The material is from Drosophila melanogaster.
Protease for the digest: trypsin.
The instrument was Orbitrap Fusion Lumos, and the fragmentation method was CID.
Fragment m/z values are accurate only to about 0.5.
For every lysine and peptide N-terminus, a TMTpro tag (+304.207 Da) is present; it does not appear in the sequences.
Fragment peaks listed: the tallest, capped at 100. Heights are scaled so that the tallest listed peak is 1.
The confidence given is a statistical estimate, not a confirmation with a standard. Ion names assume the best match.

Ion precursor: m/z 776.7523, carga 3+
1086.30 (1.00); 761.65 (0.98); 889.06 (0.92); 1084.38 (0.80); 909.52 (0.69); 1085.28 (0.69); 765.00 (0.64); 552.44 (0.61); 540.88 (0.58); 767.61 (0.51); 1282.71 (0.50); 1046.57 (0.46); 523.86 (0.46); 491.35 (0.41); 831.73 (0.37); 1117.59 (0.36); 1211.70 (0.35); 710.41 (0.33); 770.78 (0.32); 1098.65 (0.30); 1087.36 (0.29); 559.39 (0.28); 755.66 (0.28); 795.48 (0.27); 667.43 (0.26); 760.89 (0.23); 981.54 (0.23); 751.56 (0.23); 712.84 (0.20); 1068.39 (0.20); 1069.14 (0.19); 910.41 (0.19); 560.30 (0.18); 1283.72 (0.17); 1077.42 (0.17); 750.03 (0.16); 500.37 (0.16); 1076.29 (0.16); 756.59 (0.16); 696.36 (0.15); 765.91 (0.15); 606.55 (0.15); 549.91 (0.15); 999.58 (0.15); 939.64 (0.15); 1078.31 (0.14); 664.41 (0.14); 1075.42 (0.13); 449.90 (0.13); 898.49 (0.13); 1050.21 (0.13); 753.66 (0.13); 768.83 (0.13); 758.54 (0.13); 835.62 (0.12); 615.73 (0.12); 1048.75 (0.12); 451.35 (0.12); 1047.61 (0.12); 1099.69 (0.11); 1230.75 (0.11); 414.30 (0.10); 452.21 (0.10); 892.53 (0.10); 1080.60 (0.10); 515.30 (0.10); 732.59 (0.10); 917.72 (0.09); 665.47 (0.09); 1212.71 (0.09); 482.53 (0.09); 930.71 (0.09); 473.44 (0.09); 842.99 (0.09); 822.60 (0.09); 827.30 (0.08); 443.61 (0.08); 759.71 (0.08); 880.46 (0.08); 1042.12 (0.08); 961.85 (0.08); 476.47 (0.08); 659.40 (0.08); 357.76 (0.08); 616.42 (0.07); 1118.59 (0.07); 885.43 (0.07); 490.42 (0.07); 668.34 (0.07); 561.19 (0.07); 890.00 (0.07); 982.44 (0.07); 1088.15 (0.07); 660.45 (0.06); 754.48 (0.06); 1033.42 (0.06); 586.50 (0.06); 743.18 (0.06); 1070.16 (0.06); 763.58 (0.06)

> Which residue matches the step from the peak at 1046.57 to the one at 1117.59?
gap=71.02; residue=alanine (A); residue mass=71.04

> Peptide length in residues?
16 residues.

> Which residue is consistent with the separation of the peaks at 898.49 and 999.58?
Here the gap is 101.09, a match for threonine (T) with its residue mass of 101.05.

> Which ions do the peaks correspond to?
451.35  y1
552.44  y2
667.43  y3
795.48  y4
909.52  y5
1046.57  y6
523.86  y6(2+)
1117.59  y7
559.39  y7(2+)
1230.75  y8
751.56  y11(2+)
664.41  b4
898.49  b6
999.58  b7
1098.65  b8
1211.70  b9
606.55  b9(2+)
1282.71  b10
710.41  b11(2+)
767.61  b12(2+)
831.73  b13(2+)
889.06  b14(2+)
939.64  b15(2+)
892.53  y5-NH3
981.54  b7-H2O
1080.60  b8-H2O
540.88  b8-H2O(2+)
758.54  b12-H2O(2+)
822.60  b13-H2O(2+)
770.78  prec-H2O(3+)
668.34  y3+i
910.41  y5+i
1047.61  y6+i
1099.69  b8+i
1118.59  y7+i
1212.71  b9+i
1283.72  b10+i

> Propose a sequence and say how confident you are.
TSGNYATVIAHNQDTK (0.99)

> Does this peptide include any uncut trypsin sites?
Count: 0.